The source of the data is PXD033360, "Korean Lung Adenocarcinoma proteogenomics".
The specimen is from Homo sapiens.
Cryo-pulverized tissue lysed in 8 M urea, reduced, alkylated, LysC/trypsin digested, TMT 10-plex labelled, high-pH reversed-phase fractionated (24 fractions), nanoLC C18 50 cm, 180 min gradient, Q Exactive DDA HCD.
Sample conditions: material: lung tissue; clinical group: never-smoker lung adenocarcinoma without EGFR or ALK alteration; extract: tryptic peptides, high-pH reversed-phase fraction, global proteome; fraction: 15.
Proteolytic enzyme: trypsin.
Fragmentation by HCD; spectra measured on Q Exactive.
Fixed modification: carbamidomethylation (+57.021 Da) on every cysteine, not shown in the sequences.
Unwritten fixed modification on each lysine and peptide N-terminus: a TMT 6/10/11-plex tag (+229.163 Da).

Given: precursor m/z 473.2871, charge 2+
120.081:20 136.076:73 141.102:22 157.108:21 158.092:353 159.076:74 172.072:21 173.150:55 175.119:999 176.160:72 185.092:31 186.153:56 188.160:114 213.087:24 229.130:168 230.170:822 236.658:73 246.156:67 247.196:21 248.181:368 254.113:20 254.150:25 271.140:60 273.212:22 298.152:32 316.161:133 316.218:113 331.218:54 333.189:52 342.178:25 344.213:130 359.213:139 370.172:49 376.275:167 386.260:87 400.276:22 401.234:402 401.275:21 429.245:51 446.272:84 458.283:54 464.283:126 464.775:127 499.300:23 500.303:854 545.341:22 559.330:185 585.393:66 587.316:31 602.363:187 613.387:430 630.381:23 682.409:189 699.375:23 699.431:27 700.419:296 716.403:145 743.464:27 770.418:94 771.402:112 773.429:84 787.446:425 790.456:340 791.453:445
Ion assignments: 175.12 y1 | 246.16 y2 | 333.19 y3 | 446.27 y4 | 545.34 y5 | 602.36 y6 | 344.21 b1 | 401.23 b2 | 500.30 b3 | 613.39 b4 | 700.42 b5 | 157.11 y1-H2O | 158.09 y1-NH3 | 229.13 y2-NH3 | 316.16 y3-NH3 | 429.25 y4-NH3 | 682.41 b5-H2O | 316.22 a1 | 585.39 a4 | 464.28 p-H2O 2+ | 464.78 p-NH3 2+ | 159.08 int(SA) | 230.17 tag ion
Likeliest peptide: NGVISAR (0.99)
Theoretical neutral mass: 944.5606 Da
Mass error: -1.0 ppm
Bond coverage: 6 of 6
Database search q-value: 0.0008
Observed mass: 944.560 Da